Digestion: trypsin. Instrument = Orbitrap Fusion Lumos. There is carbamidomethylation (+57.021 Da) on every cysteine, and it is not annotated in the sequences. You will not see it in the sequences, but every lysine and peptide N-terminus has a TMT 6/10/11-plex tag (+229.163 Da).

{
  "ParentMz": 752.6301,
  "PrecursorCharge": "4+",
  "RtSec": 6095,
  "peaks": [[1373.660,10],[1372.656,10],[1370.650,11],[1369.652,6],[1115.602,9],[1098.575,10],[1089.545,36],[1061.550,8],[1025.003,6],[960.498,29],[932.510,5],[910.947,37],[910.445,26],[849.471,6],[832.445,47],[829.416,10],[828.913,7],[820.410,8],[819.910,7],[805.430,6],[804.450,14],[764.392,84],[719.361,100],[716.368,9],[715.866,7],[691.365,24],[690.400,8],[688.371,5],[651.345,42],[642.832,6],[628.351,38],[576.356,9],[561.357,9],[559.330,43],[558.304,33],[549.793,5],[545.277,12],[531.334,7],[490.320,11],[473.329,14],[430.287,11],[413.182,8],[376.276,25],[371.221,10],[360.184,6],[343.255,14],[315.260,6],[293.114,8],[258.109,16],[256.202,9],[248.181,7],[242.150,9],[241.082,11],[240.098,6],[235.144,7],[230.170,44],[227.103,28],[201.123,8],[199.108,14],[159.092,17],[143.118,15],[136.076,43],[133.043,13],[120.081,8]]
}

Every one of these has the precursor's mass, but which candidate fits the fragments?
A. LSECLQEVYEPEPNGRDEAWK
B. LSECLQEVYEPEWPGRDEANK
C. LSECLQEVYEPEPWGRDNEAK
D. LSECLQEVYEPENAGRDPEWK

Best fit: B

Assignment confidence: 99%
Fragment matches: imm(C(cam)) = 133.043, imm(Y) = 136.076, imm(W) = 159.092, internal EP-CO = 199.108, internal EP = 227.103, whole tag = 230.170, internal QE-H2O = 240.098, internal LQ = 242.150, internal QE = 258.109, internal YE = 293.114, a1 = 315.260, b1 = 343.255, y1 = 376.276, internal PEW = 413.182, b2 = 430.287, y2 = 490.320, a3 = 531.334, y8-NH3++ = 549.793, y8++ = 558.304, b3 = 559.330, y3 = 561.357, y9-NH3++ = 642.832, y9++ = 651.345, y4 = 690.400, a4 = 691.365, y10++ = 715.866, y10++ isotope = 716.368, b4 = 719.361, y11++ = 764.392, a5 = 804.450, y5 = 805.430, y12-H2O++ = 819.910, y12-H2O++ isotope = 820.410, y12++ = 828.913, y12++ isotope = 829.416, b5 = 832.445, y13++ = 910.445, y13++ isotope = 910.947, a6 = 932.510, b6 = 960.498, a7 = 1061.550, b7 = 1089.545, y8-NH3 = 1098.575, y8 = 1115.602